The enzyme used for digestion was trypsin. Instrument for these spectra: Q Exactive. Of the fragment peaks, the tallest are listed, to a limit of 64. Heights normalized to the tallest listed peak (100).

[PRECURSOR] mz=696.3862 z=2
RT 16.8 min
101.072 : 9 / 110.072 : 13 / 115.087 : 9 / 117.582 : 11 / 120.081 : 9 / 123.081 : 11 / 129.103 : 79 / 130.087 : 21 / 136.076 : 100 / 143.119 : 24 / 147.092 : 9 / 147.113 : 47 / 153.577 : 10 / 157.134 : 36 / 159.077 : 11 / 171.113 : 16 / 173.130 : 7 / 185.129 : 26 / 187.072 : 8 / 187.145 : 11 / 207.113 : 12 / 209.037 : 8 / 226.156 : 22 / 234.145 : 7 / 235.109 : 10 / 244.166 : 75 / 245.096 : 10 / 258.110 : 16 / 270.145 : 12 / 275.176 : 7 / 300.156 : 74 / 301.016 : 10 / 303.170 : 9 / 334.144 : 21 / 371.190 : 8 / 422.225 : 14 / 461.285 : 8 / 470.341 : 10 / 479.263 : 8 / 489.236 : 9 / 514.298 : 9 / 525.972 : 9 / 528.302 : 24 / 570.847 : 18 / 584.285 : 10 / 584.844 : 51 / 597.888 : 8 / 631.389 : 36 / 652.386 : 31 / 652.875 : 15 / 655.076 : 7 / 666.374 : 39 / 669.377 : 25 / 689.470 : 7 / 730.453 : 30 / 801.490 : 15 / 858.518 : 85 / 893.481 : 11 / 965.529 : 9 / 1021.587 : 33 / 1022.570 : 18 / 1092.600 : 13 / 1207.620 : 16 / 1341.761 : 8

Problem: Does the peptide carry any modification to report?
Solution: Nope.

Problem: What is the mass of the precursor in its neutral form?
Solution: 1390.758 Da, which is the difference m/z − 1.00728 multiplied by 2.

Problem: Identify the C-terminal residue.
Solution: K = lysine.

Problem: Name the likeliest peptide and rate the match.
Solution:
1. LADAYGAVGLRASK (prob. 99%)

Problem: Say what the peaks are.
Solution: [(129.10, "y1-H2O"), (130.09, "y1-NH3"), (136.08, "imm Y"), (143.12, "internal AV-CO"), (147.11, "y1"), (157.13, "a2"), (159.08, "internal AS"), (171.11, "internal AV"), (185.13, "b2"), (187.07, "internal AD"), (207.11, "internal AY-CO"), (234.15, "y2"), (235.11, "internal AY"), (258.11, "internal ADA"), (300.16, "b3"), (371.19, "b4"), (461.29, "y4"), (631.39, "y6"), (730.45, "y7"), (801.49, "y8"), (858.52, "y9"), (1021.59, "y10"), (1092.60, "y11"), (1207.62, "y12")]

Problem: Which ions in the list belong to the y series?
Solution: y1, y2, y4, y6, y7, y8, y9, y10, y11 and y12.

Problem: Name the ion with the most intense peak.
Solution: The ion observed at m/z 136.076 is imm Y. It represents the immonium ion of tyrosine.

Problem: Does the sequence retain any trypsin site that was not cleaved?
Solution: 1, namely after R11.

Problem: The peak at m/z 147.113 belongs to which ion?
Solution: m/z 147.113 is labelled y1, which refers to the last residue (K), charge 1+.